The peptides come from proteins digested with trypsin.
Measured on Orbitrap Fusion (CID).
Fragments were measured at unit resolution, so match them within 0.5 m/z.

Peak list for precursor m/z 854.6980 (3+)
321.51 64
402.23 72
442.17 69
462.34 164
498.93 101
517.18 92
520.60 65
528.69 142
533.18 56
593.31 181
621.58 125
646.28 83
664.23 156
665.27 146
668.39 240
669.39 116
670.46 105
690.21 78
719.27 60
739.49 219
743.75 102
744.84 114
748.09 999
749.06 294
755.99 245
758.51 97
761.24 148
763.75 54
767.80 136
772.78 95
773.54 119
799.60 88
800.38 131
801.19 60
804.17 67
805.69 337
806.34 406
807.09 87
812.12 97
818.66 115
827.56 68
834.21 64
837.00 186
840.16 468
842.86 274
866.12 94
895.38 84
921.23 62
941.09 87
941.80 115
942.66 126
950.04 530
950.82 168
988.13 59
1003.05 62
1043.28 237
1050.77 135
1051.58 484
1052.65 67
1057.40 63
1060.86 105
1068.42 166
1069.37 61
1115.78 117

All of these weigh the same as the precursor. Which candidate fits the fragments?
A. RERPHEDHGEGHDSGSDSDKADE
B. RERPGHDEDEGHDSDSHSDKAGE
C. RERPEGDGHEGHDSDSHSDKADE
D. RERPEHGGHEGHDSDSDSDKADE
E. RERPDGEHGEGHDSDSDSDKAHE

Candidate D: RERPEHGGHEGHDSDSDSDKADE. In terms of matched b and y ions, the counts are 10 for A, 4 for B, 10 for C, 15 for D and 5 for E.

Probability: 99%
Fragment ions: y4 462.34; y6 664.23; y10 1068.42; y20++ 1060.86; b3 442.17; b5 668.39; b10++ 593.31; b12++ 690.21; b13++ 748.09; b17++ 950.04; y6-H2O 646.28; y7-H2O 761.24; b15-H2O++ 840.16; b17-H2O++ 941.09; b6 or b22+++ 805.69; b5 isotope 669.39; y10 isotope 1069.37